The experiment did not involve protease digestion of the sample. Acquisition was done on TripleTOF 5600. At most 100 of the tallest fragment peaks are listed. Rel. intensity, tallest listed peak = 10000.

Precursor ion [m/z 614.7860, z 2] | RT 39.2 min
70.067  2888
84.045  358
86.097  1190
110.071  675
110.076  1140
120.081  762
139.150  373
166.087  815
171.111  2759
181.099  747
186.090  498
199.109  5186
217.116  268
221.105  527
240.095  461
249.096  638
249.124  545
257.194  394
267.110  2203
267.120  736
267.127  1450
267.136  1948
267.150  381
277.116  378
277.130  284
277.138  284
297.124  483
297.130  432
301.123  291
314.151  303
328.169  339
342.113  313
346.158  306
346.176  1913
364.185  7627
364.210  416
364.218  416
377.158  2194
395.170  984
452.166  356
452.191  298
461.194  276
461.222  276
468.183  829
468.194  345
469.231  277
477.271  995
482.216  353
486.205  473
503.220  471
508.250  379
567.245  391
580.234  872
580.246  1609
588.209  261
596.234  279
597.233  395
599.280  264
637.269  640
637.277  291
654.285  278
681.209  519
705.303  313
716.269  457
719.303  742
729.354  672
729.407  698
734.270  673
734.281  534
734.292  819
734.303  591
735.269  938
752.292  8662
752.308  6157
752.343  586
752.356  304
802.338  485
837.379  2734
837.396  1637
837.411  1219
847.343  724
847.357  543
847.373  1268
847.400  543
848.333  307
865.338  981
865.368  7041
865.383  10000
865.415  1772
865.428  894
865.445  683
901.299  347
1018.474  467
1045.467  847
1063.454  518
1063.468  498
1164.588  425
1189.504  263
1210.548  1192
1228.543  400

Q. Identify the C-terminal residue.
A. Phenylalanine (F)

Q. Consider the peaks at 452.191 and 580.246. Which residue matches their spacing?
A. Between the peaks lies a gap of 128.055, matching glutamine (Q), for which the residue mass is 128.059.

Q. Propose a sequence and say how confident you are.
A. HEQGQGDIPTF (99%)

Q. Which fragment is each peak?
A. 70.067 immonium P, 84.045 immonium E-H2O, 86.097 immonium L/I, 110.071 immonium H, 120.081 immonium F, 166.087 y1, 181.099 internal-PT-H2O, 199.109 internal-PT, 249.096 b2-H2O, 249.124 y2-H2O, 267.110 b2, 267.136 y2, 346.176 y3-H2O, 364.185 y3, 377.158 b3-H2O, 395.170 b3, 452.191 b4, 477.271 y4, 580.246 b5, 637.269 b6, 734.281 b7-H2O, 735.269 b7-NH3, 752.292 b7, 847.373 b8-H2O, 865.383 b8, 1045.467 b10-H2O, 1063.468 b10

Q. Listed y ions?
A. y1, y2, y3 and y4.

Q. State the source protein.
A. Methylosome subunit pICln (CLNS1A, P54105), residues 157 to 167.

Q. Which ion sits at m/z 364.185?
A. The peak at m/z 364.185 is assigned to y3, which represents the last 3 residues (PTF), charge 1+.